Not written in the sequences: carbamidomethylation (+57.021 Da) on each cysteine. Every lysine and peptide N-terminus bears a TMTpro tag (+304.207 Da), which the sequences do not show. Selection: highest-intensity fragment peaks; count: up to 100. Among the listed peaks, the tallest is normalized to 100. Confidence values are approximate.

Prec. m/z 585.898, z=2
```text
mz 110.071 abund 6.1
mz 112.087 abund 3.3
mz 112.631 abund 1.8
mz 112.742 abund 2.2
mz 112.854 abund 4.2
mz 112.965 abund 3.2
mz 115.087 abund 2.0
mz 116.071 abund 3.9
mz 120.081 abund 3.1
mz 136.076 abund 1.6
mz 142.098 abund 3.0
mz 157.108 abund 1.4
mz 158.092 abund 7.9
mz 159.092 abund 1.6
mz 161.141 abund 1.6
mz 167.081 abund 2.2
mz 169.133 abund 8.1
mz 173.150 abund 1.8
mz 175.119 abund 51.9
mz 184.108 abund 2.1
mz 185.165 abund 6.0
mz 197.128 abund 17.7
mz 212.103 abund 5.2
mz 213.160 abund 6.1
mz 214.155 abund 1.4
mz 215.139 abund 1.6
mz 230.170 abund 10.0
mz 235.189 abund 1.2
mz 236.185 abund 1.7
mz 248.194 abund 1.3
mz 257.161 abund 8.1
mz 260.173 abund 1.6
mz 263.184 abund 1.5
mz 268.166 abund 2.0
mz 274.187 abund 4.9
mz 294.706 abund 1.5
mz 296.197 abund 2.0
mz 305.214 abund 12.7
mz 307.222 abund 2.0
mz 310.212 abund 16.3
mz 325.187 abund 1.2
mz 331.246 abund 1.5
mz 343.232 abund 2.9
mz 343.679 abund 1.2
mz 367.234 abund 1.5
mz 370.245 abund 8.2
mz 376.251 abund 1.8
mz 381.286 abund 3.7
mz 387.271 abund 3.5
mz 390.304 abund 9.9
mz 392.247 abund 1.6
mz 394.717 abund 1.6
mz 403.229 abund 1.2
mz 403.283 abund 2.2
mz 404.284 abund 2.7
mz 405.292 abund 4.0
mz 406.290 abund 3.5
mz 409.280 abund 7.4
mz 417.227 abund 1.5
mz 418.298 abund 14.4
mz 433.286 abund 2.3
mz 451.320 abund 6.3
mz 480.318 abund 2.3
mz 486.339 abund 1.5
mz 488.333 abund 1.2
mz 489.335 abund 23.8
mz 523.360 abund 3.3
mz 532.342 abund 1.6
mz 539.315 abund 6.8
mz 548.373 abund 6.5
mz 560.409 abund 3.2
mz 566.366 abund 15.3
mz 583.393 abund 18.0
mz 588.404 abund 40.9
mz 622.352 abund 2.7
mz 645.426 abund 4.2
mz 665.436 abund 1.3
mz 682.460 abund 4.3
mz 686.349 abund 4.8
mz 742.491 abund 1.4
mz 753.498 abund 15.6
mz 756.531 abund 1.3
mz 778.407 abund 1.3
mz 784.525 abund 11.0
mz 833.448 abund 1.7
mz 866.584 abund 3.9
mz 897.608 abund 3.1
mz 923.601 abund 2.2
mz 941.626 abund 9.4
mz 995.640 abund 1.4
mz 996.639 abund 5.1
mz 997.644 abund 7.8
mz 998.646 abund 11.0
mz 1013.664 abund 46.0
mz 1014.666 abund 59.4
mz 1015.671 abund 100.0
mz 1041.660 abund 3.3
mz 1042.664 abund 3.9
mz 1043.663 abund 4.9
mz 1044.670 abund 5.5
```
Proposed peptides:
#1 IAVPVLVR, 0.99
Modified residues: only the fixed ones
Cleavages seen: 7 of 7
From protein: Homeobox protein Nkx-2.5 (NKX2-5, P52952)
Protein positions: 218-225
Taxon: Homo sapiens
Fragment ions:
- 175.119: y1
- 588.404: b3
- 489.335: b2
- 583.393: y5
- 310.212: internal PVL
- 753.498: y7
- 566.366: y5-NH3
- 418.298: b1
- 305.214: whole tag
- 784.525: b5
- 390.304: a1
- 370.245: y3-NH3
- 257.161: y2-NH3
- 158.092: y1-NH3
- 409.280: internal VPVL
- 274.187: y2
- 682.460: y6
- 387.271: y3
- 112.087: imm R-NH3
- 560.409: a3
- 897.608: b6
- 268.166: internal AVP
- 296.197: internal VPV
- 367.234: internal AVPV
- 486.339: y4
- 157.108: y1-H2O
- 756.531: a5
- 665.436: y6-NH3

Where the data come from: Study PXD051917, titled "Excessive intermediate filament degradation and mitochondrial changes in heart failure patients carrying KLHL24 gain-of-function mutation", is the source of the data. Organism(s): Homo sapiens. The peptides result from digestion with trypsin. Instrument used: Orbitrap Exploris 480. Fragmentation used: HCD.